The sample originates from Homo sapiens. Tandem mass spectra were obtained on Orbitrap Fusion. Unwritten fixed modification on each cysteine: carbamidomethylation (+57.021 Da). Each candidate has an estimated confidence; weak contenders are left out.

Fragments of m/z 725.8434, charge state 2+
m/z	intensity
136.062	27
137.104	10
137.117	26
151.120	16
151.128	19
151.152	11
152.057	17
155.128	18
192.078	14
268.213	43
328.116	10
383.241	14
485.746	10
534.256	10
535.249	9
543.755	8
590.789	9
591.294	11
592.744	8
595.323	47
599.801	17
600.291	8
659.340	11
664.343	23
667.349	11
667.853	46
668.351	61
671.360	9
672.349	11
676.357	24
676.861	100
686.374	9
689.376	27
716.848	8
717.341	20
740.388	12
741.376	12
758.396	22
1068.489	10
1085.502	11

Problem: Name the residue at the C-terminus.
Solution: K = lysine.

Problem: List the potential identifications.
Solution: QR(+10)EEK(+8)S(ph)PDDLK(+8) (99%)

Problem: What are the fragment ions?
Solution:
- y1-H2O, 137.117
- y1, 155.128
- y2, 268.213
- internal-PDD, 328.116
- y3, 383.241
- b8-H3PO4++, 485.746
- b4-H2O, 535.249
- y5, 595.323
- b10-H3PO4++, 599.801
- y6-H3PO4, 664.343
- b5-H2O, 671.360
- b5-NH3, 672.349
- precursor-H3PO4++, 676.861
- b5, 689.376
- precursor-H2O++, 716.848
- precursor-NH3++, 717.341
- b6-H3PO4, 758.396
- b9-H3PO4, 1085.502